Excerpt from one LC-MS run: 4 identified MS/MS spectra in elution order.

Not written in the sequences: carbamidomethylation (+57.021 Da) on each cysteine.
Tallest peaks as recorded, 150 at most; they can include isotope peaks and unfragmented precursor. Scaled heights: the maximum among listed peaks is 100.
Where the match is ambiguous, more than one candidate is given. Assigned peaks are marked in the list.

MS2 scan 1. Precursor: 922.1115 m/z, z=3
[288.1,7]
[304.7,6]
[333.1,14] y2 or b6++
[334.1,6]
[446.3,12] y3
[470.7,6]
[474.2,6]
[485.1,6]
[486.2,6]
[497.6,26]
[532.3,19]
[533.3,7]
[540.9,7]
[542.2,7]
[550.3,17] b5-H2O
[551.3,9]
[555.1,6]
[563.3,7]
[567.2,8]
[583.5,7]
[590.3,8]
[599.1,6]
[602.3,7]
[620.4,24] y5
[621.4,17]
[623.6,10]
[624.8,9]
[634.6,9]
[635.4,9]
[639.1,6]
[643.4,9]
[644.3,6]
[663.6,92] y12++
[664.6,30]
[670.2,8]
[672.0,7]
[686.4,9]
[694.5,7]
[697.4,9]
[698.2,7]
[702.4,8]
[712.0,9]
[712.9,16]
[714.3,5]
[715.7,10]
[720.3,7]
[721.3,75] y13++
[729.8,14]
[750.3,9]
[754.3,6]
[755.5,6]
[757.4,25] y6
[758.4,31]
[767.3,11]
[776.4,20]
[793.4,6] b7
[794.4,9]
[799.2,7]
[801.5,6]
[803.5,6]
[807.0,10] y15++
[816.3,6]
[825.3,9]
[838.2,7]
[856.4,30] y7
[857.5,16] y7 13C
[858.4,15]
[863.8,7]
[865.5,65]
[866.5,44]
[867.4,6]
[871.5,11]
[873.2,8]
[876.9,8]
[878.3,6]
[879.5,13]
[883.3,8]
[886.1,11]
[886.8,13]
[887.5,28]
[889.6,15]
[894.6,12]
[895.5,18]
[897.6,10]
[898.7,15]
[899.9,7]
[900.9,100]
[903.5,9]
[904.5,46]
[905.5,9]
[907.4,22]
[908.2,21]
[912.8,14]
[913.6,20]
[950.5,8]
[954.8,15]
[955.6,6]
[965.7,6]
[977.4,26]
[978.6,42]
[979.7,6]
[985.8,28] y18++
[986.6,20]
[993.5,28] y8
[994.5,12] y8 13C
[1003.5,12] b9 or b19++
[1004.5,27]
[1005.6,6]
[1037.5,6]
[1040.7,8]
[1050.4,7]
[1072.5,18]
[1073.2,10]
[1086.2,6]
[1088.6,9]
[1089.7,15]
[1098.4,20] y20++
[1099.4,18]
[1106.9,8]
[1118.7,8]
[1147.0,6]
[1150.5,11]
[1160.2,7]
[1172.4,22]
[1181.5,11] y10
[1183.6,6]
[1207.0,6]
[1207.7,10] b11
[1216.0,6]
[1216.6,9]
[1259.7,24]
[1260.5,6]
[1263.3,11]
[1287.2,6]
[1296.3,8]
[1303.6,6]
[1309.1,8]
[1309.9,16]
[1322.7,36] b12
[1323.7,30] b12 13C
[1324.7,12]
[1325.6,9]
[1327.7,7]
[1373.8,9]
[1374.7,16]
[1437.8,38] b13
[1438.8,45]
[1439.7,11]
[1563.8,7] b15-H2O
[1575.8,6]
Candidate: TATFM[Oxidation]PKPIFGDN[Deamidated]GSGMHVHSSLWK as its M+2 isotope
Confidence: good, 90%
Share of listed intensity explained: 25%
From protein: Glutamine synthetase (H641_07422, U1F9V5)
Order taken from the database: T1-M5, P6-K7, P8-F10, G14-S15, G16-M17, L23-K25

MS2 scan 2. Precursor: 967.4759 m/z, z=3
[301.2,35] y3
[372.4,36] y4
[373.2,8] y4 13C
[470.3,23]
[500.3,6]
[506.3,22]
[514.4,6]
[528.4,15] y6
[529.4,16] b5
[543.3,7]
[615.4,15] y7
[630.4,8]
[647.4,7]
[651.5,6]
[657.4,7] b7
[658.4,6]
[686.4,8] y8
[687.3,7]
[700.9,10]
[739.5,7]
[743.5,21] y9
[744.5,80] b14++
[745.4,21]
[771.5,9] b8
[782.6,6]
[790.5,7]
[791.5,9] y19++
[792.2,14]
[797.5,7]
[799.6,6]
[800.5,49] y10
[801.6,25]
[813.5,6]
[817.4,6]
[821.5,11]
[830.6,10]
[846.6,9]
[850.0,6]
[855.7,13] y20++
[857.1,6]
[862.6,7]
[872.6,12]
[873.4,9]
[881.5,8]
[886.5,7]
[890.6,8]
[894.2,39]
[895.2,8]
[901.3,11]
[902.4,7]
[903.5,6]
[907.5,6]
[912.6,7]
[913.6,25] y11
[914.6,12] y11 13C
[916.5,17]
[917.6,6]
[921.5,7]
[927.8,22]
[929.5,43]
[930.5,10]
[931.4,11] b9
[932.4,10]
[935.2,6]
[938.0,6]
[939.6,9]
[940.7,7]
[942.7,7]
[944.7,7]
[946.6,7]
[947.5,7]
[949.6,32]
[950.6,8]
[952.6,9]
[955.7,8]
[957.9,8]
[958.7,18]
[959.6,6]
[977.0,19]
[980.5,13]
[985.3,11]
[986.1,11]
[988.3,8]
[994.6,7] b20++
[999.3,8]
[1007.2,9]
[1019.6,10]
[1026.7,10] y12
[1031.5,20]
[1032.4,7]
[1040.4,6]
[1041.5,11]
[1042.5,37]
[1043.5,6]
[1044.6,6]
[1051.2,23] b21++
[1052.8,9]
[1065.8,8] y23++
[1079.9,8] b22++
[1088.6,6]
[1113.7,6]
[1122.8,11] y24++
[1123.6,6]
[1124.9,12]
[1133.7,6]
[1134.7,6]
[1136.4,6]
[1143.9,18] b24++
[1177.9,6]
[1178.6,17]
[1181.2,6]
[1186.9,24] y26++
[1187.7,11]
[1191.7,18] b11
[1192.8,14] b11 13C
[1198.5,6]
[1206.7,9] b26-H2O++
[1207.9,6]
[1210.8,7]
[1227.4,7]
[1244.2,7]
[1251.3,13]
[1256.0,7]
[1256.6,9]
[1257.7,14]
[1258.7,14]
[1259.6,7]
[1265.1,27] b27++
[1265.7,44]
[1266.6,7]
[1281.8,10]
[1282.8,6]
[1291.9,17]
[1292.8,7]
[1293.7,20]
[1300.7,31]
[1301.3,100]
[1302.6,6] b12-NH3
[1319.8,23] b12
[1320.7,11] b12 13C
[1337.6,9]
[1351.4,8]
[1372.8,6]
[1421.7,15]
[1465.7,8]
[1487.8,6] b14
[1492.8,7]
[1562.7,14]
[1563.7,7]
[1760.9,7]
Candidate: LSTQVGANCLM[Oxidation]QPAGGN[Deamidated]GTLLGGASGVAPGK
Confidence: good, 90%
Share of listed intensity explained: 31%
From protein: Alanine dehydrogenase (H641_02918, U1F0M3)
Order taken from the database: L1-V5, G6-A7, L10-M11, P13-A14, G15-T19, G26-V27, P29-K31

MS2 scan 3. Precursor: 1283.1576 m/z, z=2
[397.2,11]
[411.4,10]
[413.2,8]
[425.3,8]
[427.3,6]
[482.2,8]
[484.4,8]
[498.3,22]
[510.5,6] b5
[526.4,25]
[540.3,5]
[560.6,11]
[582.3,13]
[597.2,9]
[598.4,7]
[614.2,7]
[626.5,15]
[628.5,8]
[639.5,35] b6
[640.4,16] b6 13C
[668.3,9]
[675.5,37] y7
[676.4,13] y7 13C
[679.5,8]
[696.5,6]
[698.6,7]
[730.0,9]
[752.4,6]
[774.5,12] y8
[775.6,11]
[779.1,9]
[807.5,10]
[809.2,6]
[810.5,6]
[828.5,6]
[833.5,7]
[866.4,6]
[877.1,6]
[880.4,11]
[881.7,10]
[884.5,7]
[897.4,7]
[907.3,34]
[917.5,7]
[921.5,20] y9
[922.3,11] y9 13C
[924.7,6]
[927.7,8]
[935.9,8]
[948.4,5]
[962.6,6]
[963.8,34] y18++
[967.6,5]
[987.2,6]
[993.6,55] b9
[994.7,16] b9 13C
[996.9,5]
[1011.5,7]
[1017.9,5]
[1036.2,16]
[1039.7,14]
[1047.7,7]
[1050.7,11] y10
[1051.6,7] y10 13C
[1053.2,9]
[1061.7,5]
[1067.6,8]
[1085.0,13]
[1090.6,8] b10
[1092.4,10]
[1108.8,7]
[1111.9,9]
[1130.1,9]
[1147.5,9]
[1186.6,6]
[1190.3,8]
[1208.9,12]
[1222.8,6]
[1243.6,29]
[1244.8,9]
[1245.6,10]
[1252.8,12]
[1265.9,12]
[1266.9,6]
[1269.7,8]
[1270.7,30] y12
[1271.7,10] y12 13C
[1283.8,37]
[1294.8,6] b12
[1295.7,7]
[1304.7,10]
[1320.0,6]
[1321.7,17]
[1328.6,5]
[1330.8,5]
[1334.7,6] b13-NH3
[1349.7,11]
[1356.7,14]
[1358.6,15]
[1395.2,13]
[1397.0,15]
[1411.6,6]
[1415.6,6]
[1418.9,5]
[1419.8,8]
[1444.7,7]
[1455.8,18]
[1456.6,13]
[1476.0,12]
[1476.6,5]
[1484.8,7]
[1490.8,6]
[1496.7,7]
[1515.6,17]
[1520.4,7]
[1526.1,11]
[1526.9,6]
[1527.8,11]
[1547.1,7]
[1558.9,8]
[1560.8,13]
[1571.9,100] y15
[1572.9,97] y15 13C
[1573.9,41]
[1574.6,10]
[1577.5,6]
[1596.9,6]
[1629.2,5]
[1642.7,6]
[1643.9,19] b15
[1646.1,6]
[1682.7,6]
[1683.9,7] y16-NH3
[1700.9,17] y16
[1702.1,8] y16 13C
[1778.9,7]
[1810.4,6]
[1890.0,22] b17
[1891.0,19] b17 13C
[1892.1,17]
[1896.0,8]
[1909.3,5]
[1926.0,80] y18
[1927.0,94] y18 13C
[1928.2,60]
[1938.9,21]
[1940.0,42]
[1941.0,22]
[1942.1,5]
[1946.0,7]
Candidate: VIIAIEPQEPGFGYEFVN[Deamidated]AVTGGR as its M+1 isotope
Confidence: good, 90%
Share of listed intensity explained: 38%
From protein: Elongation factor G (fusA, A0A9X5LUN3)
Order taken from the database: V1-I5, P7-Q8, G11-F12, G13-Y14, N18-R24

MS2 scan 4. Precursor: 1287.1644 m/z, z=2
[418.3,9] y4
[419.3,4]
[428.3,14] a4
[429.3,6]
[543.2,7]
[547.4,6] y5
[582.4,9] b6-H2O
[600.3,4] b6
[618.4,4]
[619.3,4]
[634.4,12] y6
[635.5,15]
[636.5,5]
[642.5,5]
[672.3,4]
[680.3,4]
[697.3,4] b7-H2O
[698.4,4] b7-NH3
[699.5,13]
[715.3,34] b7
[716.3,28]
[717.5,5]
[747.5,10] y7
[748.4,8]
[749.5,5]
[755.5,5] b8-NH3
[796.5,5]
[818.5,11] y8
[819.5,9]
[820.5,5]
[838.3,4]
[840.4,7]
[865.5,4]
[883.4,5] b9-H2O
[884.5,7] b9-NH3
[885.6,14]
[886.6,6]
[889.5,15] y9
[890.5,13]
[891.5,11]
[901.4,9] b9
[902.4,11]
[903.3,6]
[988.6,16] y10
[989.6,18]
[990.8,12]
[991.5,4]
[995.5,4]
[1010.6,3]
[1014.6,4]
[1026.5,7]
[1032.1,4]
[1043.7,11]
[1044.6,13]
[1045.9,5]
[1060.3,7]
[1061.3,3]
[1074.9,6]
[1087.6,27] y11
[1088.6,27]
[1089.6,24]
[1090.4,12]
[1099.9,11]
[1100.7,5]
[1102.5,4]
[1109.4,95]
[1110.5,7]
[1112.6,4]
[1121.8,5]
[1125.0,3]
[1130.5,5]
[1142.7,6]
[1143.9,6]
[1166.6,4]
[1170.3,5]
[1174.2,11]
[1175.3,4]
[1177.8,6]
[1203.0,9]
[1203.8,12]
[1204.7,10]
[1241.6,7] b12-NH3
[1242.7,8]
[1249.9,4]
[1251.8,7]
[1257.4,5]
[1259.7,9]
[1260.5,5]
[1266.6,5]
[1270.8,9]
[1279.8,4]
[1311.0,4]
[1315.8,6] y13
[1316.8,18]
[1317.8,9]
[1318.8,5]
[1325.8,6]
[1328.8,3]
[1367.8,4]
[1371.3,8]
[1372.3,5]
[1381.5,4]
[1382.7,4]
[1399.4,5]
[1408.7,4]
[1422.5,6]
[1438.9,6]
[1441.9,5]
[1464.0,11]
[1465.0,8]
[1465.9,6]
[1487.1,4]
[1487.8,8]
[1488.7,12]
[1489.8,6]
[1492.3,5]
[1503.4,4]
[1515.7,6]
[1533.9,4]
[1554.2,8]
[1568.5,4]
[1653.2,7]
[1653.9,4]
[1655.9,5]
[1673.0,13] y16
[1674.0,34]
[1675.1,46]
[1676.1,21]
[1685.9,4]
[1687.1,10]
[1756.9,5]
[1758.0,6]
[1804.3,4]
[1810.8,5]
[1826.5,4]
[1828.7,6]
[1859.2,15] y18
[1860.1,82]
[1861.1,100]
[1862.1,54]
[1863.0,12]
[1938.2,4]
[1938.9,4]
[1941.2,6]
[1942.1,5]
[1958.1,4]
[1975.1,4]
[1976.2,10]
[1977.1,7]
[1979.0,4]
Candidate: TKEPGSN[Deamidated]GEPLFLDVVAALSEGVSR
Confidence: good, 90%
Share of listed intensity explained: 16%
Order taken from the database: T1-S6, G8-E9, P10-F12, L13-D14, G22-R25

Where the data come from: This one is from Cutibacterium granulosum DSM 20700. Proteins were digested with trypsin. Recorded with CID fragmentation (instrument: Orbitrap Fusion Lumos). Fragments were measured at unit resolution, so match them within 0.5 m/z.